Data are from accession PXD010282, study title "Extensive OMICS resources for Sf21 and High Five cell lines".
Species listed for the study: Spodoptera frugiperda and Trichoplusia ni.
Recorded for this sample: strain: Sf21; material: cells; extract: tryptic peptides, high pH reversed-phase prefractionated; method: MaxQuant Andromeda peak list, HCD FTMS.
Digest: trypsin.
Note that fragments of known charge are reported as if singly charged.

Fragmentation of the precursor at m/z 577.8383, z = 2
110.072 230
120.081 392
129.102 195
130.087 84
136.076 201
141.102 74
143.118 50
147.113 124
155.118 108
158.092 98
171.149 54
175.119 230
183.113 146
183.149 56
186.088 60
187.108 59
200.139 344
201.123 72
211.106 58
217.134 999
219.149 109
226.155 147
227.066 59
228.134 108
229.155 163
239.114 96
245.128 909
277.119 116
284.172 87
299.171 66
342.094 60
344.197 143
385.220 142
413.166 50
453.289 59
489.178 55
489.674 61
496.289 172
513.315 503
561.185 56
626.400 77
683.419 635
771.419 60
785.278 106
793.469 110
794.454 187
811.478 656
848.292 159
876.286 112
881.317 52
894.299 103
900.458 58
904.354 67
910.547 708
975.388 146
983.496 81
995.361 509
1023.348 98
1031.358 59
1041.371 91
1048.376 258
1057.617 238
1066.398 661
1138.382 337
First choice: PFVQGLPAGLR
ID confidence: secure, 99%
Also possible: none
Precursor error: +1.1 ppm | Explained intensity: 53% | Backbone bonds with an ion: 7 of 10 | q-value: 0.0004 | Measured neutral mass: 1153.662 Da
Peak identities: 120.08 = imm F; 158.09 = y1-NH3+; 175.12 = y1+; 186.09 = QG internal; 200.14 = VQ-CO internal; 217.13 = a2+; 228.13 = VQ internal; 245.13 = b2+; 299.17 = QGL internal; 344.20 = b3+; 496.29 = y5-NH3+; 513.32 = y5+; 626.40 = y6+; 683.42 = y7+; 794.45 = y8-NH3+; 811.48 = y8+; 910.55 = y9+; 1057.62 = y10+